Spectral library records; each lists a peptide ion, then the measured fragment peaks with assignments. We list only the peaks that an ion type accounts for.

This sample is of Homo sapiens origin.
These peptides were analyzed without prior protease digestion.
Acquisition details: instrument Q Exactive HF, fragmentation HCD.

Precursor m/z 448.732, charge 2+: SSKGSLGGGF
#1 m_z 84.082, h 27.1, ion immonium K-NH3
#2 m_z 86.098, h 24.0, ion immonium L/I
#3 m_z 87.057, h 2.3, ion internal GG-CO
#4 m_z 115.052, h 4.0, ion internal GG
#5 m_z 120.082, h 80.1, ion immonium F
#6 m_z 147.078, h 7.4, ion a2
#7 m_z 166.088, h 100.0, ion y1
#8 m_z 172.073, h 3.4, ion internal GGG
#9 m_z 175.073, h 4.2, ion b2
#10 m_z 205.099, h 2.5, ion y2-H2O
#11 m_z 216.136, h 3.1, ion internal SK
#12 m_z 223.110, h 40.1, ion y2
#13 m_z 280.131, h 4.0, ion y3
#14 m_z 319.142, h 3.4, ion y4-H2O
#15 m_z 337.154, h 4.6, ion y4
#16 m_z 342.180, h 2.1, ion b4-H2O
#17 m_z 360.190, h 3.2, ion b4
#18 m_z 429.212, h 3.3, ion b5-H2O
#19 m_z 439.726, h 2.5, ion p-H2O^2
#20 m_z 542.299, h 2.5, ion b6-H2O
#21 m_z 560.310, h 2.9, ion b6
#22 m_z 713.362, h 3.3, ion b9-H2O
#23 m_z 722.389, h 3.6, ion y8
#24 m_z 731.375, h 5.5, ion b9
How sure: 99%

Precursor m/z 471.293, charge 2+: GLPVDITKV
#1 m_z 70.066, h 75.5, ion immonium P
#2 m_z 72.082, h 21.8, ion immonium V
#3 m_z 74.062, h 4.1, ion immonium T
#4 m_z 84.082, h 20.7, ion immonium K-NH3
#5 m_z 86.098, h 94.2, ion immonium L/I
#6 m_z 88.041, h 3.9, ion immonium D
#7 m_z 118.088, h 12.9, ion y1
#8 m_z 143.119, h 100.0, ion a2
#9 m_z 169.135, h 63.7, ion internal PV-CO
#10 m_z 171.114, h 22.9, ion b2
#11 m_z 197.130, h 22.4, ion internal PV
#12 m_z 201.125, h 6.4, ion internal DI-CO
#13 m_z 215.141, h 3.9, ion internal IT
#14 m_z 229.120, h 4.5, ion internal DI
#15 m_z 230.152, h 19.6, ion internal TK
#16 m_z 246.184, h 16.2, ion y2
#17 m_z 312.158, h 31.0, ion internal PVD
#18 m_z 330.168, h 4.8, ion internal DIT
#19 m_z 347.233, h 12.4, ion y3
#20 m_z 386.238, h 72.4, ion y7^2
#21 m_z 425.243, h 14.0, ion internal LPVD
#22 m_z 460.317, h 7.7, ion y4
#23 m_z 526.294, h 13.7, ion internal PVDIT
#24 m_z 575.345, h 39.1, ion y5
#25 m_z 674.413, h 12.7, ion y6
#26 m_z 771.467, h 20.0, ion y7
How sure: 99%

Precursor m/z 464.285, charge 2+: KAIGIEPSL
#1 m_z 70.066, h 93.6, ion immonium P
#2 m_z 84.046, h 7.3, ion immonium E-H2O
#3 m_z 84.082, h 37.0, ion immonium K-NH3
#4 m_z 86.098, h 100.0, ion immonium L/I
#5 m_z 102.056, h 10.1, ion immonium E
#6 m_z 132.103, h 39.8, ion y1
#7 m_z 143.119, h 5.3, ion internal IG-CO
#8 m_z 157.099, h 10.4, ion internal PS-CO
#9 m_z 171.114, h 4.9, ion internal IG
#10 m_z 185.094, h 20.7, ion internal PS
#11 m_z 201.125, h 6.4, ion y2-H2O
#12 m_z 215.141, h 6.1, ion internal IE-CO
#13 m_z 219.136, h 24.1, ion y2
#14 m_z 243.136, h 12.6, ion internal IE
#15 m_z 295.215, h 4.8, ion b3-H2O
#16 m_z 298.178, h 5.6, ion y3-H2O
#17 m_z 313.226, h 7.9, ion b3
#18 m_z 316.189, h 32.6, ion y3
#19 m_z 413.243, h 5.7, ion internal IGIE
#20 m_z 455.337, h 5.3, ion a5
#21 m_z 483.334, h 16.0, ion b5
#22 m_z 584.383, h 6.4, ion a6
#23 m_z 594.362, h 3.8, ion b6-H2O
#24 m_z 612.376, h 25.6, ion b6
#25 m_z 796.462, h 6.5, ion b8
How sure: 90%
Could also be: VASALGIPSL (10%)